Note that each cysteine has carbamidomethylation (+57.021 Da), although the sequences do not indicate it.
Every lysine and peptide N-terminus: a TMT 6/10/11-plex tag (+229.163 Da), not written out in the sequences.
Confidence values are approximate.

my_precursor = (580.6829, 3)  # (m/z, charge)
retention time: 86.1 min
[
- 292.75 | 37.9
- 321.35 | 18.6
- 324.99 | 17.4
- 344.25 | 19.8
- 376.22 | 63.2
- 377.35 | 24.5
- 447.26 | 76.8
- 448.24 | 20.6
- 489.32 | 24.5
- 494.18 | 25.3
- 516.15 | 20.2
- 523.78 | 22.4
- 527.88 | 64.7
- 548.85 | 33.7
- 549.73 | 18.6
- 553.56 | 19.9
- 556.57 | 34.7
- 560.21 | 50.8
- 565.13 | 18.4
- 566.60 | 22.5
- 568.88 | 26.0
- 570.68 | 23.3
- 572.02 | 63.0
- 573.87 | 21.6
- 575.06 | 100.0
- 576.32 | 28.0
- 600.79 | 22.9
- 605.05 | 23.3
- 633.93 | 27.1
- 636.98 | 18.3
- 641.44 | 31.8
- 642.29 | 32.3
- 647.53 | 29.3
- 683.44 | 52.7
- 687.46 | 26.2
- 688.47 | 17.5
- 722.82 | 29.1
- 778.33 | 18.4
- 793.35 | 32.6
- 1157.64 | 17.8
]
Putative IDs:
1. LLAGTEATLGHAK (prob. 95%)
Molecular formula: C72[13C]8H136N18[15N]2O22 | Monoisotopic mass: 1739.0347 Da | Mass error: -4.5 ppm | Explained intensity: 34% | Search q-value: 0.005 | Taxon: Homo sapiens | Neutral mass: 1739.027 Da
Interpreted peaks: 376.22: y1, 447.26: y2, 641.44: y4, 321.35: y4²⁺, 494.18: b8²⁺, 647.53: b11²⁺, 633.93: y11-H2O²⁺, 292.75: y3²⁺ or b4²⁺, 575.06: precursor-H2O³⁺, 448.24: y2 M+1

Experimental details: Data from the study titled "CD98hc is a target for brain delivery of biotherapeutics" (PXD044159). The sample comes from Homo sapiens. Protein digestion was performed with trypsin. The measurements used Orbitrap Fusion as the mass spectrometer and CID for fragmentation. MS2 resolution: low (0.5 m/z tolerance).